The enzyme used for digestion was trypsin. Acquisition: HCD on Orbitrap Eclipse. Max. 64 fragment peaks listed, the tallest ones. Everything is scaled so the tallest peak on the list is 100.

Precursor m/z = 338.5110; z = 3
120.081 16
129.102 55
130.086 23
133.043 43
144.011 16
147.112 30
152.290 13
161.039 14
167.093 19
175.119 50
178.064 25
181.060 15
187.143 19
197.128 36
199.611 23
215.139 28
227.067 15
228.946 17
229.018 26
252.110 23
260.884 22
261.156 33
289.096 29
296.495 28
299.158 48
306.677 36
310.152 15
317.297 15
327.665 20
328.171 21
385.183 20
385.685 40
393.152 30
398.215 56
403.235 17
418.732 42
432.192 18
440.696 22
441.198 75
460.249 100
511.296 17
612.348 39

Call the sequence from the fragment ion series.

Since the precursor at m/z 338.5110 has charge 3+, its neutral mass is 1012.511 Da.

y fragments, read from the C-terminus, starting with one water and one proton (19.018):
y1 147.112: +128.094 = K
y2 261.156: +114.044 = N
y3 398.215: +137.059 = H
y4 511.296: +113.081 = L/I
y5 612.348: +101.052 = T
MH+ exceeds the last y ion by 401.17, corresponding to a stretch that the mass alone does not identify

Together the steps give <gap 401.17>TLHNK, with each open stretch written as its mass. L is written for L/I.

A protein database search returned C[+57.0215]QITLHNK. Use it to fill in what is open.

Gap 401.17 -> C[+57.0215]QI (401.173)
Total: 1012.512 Da calculated, 1012.511 Da from the precursor.

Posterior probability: 0.99
Peaks accounted for: 129.102 = y1-H2O+; 130.086 = y1-NH3+; 133.043 = a1+; 147.112 = y1+; 199.611 = y3++; 261.156 = y2+; 289.096 = b2+; 306.677 = y5++; 398.215 = y3+; 418.732 = y7-NH3++; 511.296 = y4+; 612.348 = y5+